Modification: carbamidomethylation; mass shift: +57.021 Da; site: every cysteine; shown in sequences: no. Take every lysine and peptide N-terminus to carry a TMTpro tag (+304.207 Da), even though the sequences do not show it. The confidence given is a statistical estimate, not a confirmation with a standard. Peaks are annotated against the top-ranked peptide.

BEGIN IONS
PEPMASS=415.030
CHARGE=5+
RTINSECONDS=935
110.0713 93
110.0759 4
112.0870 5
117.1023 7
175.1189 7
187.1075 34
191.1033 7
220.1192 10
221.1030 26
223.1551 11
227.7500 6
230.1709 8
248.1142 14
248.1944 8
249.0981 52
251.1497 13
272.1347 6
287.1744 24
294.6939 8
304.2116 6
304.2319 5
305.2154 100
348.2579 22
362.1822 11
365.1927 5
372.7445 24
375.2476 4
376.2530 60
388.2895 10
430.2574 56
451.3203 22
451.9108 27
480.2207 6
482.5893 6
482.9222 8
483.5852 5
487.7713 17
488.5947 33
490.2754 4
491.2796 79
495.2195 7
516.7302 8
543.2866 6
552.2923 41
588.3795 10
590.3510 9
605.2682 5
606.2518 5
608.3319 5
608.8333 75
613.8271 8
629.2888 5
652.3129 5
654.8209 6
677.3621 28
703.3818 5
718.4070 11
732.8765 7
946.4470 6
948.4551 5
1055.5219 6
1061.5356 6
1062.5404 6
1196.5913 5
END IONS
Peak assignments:
305.2154  tag ion
110.0713  Imm-H
491.2796  b2
608.8333  y7++
376.2530  b1
430.2574  y4++
552.2923  y6++
677.3621  y8++
451.9108  y8+++
287.1744  y4+++
372.7445  y3++
348.2579  a1
451.3203  y1
487.7713  y5++
251.1497  internal HL
223.1551  internal HL-CO
718.4070  b4
588.3795  y2
590.3510  b3
294.6939  y2++
732.8765  y9-NH3++
495.2195  internal HLED
543.2866  y6-H2O++
272.1347  internal DR
480.2207  internal DVQH
112.0870  Imm-R-NH3
365.1927  internal VQH
Possible identities:
* ADVQHLEDDRHK: high
Modified residues: only the fixed ones
Formula: C76[13C]14H145N23[15N]4O28
Monoisotopic mass: 2070.1103 Da
Intensity explained: 68%
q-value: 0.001
Measured neutral mass: 2070.114 Da

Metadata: Sample origin: Homo sapiens. The sample: material: cells. The peptides result from digestion with trypsin. Fragmentation was carried out by HCD.